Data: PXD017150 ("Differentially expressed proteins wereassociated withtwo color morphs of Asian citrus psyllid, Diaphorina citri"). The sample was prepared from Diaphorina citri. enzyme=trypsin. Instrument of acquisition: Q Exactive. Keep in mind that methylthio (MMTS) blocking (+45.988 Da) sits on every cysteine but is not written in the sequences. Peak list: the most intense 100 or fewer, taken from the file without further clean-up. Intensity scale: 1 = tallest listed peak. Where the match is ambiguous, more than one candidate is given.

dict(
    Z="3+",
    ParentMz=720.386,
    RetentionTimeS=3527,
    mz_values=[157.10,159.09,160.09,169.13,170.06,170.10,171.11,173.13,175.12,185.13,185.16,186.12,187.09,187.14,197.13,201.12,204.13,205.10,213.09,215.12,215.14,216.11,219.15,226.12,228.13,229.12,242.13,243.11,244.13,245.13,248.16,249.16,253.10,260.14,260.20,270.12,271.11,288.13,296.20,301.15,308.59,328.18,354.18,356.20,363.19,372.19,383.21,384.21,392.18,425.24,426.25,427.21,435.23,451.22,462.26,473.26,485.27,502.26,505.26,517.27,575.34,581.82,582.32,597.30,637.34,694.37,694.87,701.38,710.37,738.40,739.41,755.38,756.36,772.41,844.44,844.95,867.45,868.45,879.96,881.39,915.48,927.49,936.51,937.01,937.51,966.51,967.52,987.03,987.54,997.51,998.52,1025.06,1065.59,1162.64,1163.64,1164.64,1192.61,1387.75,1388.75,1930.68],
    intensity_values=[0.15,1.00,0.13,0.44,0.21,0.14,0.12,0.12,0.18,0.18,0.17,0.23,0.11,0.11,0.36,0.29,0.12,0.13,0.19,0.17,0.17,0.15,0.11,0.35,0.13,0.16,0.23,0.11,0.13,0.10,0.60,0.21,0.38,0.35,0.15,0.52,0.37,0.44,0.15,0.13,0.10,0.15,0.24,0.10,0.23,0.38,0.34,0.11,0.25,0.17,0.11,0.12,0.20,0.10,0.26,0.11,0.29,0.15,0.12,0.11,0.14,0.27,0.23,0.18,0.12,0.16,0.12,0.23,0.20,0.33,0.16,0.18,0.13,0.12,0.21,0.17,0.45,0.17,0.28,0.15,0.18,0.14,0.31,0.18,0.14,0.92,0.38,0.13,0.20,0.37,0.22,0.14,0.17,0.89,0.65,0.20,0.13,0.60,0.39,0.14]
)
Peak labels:
W immonium	159.09
y(8)	966.51
y(10)	1162.64
y(10) isotope	1163.64
y(12)	1387.75
y(2)	248.16
b(2)-H2O	270.12
y(7)	867.45
internal PV-CO	169.13
b(2)	288.13
y(12) isotope	1388.75
y(8) isotope	967.52
internal AGKD	372.19
b(9)	997.51
internal PV	197.13
a(2)	260.14
internal PQ	226.12
b(3)-H2O	383.21
y(6)	738.40
y(17)²⁺	936.51
internal VE-CO	201.12
y(16)²⁺	879.96
y(10)²⁺	581.82
y(4)	462.26
internal VEY	392.18
y(10)²⁺ isotope	582.32
y(3)	363.19
internal GK	186.12
b(9) isotope	998.52
y(2) isotope	249.16
y(15)²⁺	844.44
y(10) 2nd isotope	1164.64
b(8)²⁺	435.23
y(18)²⁺ isotope	987.54
internal DP	213.09
y(17)²⁺ isotope	937.01
internal IA	185.13
b(7)-NH3	755.38
internal TI	215.14
y(7) isotope	868.45
y(9)	1065.59
internal PVVE	425.24
y(15)²⁺ isotope	844.95
internal VE	229.12
y(6) isotope	739.41
y(12)²⁺	694.37
internal PVV	296.20
internal VVE	328.18
y(17)²⁺ 2nd isotope	937.51
y(17)-H2O²⁺	927.49
y(5)	575.34
y(18)²⁺	987.03
internal KD	244.13
internal GKD	301.15
W immonium isotope	160.09
y(12)²⁺ isotope	694.87
y(11)-NH3²⁺	637.34
b(3)-H2O isotope	384.21
internal TI-CO	187.14
Suggested sequence: WTIAGKDPQPVVEYIVDTK
Conf.: 0.99
Chemical formula: C100H155N23O30 | Intensity explained: 72% | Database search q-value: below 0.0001 | Source protein: LOW QUALITY PROTEIN: obscurin-like (LOC103507575, A0A3Q0IPJ2) | Protein's organism: Diaphorina citri | Observed mass: 2158.136 Da | Stretches of unproven order: G5-D7, T18-K19